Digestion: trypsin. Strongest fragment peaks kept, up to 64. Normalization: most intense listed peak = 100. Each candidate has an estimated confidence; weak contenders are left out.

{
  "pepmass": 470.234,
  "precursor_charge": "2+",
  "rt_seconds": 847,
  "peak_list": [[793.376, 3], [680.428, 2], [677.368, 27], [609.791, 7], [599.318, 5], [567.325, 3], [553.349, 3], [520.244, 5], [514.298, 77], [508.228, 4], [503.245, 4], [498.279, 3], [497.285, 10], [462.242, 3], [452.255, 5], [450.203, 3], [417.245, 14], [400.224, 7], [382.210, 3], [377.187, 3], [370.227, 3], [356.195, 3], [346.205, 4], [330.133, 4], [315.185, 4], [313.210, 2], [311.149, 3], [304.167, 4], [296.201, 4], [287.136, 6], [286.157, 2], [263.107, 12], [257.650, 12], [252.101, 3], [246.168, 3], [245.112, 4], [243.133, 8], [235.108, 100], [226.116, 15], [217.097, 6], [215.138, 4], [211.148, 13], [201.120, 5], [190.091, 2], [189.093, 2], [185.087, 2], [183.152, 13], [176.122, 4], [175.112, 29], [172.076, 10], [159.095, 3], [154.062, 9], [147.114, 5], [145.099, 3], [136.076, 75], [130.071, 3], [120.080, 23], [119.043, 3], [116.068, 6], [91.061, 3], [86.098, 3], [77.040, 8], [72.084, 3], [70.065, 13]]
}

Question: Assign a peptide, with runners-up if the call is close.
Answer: DFYPLER, probability 0.99

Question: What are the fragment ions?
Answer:
70.065 → immonium P
86.098 → immonium L/I
120.080 → immonium F
136.076 → immonium Y
175.112 → y1
183.152 → internal PL-CO
211.148 → internal PL
215.138 → internal LE-CO
235.108 → a2
243.133 → internal LE
257.650 → y4²⁺
263.107 → b2
286.157 → y2-H2O
287.136 → y2-NH3
304.167 → y2
400.224 → y3-NH3
417.245 → y3
497.285 → y4-NH3
498.279 → y4-NH3 isotope
503.245 → internal YPLE
514.298 → y4
677.368 → y5